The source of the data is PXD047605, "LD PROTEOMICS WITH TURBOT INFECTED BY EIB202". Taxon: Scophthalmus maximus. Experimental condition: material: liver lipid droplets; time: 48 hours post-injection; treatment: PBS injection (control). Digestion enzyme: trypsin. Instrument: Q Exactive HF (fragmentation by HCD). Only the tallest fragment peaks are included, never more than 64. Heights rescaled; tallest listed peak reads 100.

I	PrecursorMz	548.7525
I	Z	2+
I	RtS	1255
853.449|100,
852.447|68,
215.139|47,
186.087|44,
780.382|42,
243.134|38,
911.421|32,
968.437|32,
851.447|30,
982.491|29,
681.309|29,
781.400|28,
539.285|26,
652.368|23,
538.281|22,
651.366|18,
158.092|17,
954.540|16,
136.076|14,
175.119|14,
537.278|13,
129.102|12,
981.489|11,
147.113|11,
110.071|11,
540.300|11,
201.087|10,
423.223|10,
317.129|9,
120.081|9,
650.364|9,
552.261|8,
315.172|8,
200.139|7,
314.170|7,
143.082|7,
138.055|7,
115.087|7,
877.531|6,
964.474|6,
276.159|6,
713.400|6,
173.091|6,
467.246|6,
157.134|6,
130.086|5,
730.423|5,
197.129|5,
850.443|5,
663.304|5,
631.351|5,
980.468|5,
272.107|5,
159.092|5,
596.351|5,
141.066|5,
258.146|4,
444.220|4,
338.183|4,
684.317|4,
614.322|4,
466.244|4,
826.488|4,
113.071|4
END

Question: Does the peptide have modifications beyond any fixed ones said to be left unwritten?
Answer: Yes, it bears carbamidomethylation on the N-terminus.

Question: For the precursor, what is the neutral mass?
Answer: Evaluating 2 × (m/z − 1.00728) gives 1095.490 Da.

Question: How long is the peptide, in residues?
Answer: The peptide has 9 residues.

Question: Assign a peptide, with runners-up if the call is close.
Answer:
- (cam)-AGMVEEFEK, probability 85%

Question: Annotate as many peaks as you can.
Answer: 147.11 = y1 | 276.16 = y2 | 423.22 = y3 | 552.26 = y4 | 681.31 = y5 | 780.38 = y6 | 911.42 = y7 | 968.44 = y8 | 186.09 = b2 | 317.13 = b3 | 129.10 = y1-18 | 130.09 = y1-17 | 258.15 = y2-18 | 663.30 = y5-18 | 158.09 = a2 | 120.08 = F immonium

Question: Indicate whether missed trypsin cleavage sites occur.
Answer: No missed cleavages.

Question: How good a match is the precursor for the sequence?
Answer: That is an error of -0.2 ppm, since the calculated m/z is 548.7526.

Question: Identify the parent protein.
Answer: lysophospholipase (F2P81_010505, A0A6A4T323), residues 64 to 72; the same sequence is also encoded elsewhere (other genes: 2).

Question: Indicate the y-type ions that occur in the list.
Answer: y1, y2, y3, y4, y5, y6, y7 and y8.